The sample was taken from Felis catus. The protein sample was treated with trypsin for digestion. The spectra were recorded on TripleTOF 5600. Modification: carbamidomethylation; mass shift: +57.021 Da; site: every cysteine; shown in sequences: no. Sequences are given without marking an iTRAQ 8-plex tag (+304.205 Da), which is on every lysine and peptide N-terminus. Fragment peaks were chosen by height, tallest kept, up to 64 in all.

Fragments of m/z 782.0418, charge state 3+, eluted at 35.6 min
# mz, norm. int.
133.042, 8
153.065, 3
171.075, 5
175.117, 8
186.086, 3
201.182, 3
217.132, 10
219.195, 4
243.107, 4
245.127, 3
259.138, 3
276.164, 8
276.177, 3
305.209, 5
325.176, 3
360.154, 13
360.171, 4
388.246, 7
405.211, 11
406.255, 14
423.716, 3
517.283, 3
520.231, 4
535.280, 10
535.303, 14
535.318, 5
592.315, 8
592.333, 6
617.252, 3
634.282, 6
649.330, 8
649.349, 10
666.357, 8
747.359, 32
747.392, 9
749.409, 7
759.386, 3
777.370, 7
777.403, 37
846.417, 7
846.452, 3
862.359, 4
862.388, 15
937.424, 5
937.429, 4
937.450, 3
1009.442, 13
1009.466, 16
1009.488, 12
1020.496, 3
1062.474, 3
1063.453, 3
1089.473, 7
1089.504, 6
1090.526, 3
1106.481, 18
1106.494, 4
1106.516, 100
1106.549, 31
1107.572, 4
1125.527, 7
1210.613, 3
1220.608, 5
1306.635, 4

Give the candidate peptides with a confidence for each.
* TEGGQCTSLPFDLNDETR (high, 99%)

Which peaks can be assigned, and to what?
y9+ = 1106.516 | b5+ = 777.403 | y6+ = 747.359 | y8+ = 1009.466 | y7+ = 862.388 | b2+ = 535.303 | b1+ = 406.255 | internal-PFD = 360.154 | y3+ = 405.211 | internal-PF-CO = 217.132 | b4+ = 649.349 | y2+ = 276.164 | y1+ = 175.117 | C(cam) immonium = 133.042 | a5+ = 749.409 | y9-NH3+ = 1089.473 | b8+ = 1125.527 | y5+ = 634.282 | b3+ = 592.333 | b9-H2O+ = 1220.608 | y4+ = 520.231 | y11+ = 1306.635 | b6+ = 937.429 | internal-GGQ = 243.107 | y5-NH3+ = 617.252 | internal-PF = 245.127 | b5-H2O+ = 759.386 | internal-GQ = 186.086 | b2-H2O+ = 517.283 | y2-NH3+ = 259.138

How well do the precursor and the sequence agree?
The expected m/z is 782.0391, making the error +3.4 ppm.

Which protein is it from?
Integrin subunit alpha 2b (ITGA2B, A0ABI7ZM89), residues 140 to 157.

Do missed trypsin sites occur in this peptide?
None present.